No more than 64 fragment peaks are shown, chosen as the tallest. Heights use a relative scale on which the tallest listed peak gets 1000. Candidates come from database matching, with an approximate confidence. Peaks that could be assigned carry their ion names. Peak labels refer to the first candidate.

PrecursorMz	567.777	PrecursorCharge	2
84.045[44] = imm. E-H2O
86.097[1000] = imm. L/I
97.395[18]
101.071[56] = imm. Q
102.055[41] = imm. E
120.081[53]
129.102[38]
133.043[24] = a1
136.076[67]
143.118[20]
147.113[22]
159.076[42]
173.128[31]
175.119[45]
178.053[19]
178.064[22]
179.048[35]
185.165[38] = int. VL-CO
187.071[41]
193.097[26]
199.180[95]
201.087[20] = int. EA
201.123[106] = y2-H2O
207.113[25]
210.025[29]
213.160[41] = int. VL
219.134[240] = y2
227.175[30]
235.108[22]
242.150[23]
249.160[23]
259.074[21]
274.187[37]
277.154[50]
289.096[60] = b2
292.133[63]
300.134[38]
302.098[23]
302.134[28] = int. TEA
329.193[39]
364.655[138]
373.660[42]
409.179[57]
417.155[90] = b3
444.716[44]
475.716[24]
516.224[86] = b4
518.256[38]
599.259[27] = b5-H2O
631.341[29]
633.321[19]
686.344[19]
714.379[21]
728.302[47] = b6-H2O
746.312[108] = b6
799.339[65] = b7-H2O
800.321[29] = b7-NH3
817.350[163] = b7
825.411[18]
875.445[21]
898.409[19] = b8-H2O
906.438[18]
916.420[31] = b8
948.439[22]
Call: C[Carbamidomethyl]QQVTEAVLS
Match confidence: firm, 99%
Modifications: carbamidomethylation on C1
Molecular formula: C46H79N13O18S
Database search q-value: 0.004
Source protein: Fructose-bisphosphate aldolase (PLOB_00017641, A0ABN8NH48)
Residues: 199-208
Organism: Porites lobata
Specificity: one end was not made by the enzyme
Stretches of unproven order: C1-Q2, T5-E6, L9-S10

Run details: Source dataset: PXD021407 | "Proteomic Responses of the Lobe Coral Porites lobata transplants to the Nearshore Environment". Origin (species): Porites lobata. Experimental condition: material: coral fragment; extract: host S9 post-mitochondrial protein fraction, tryptic digest. The proteins underwent trypsin digestion. The instrument in this experiment was Q Exactive; ions were fragmented by HCD.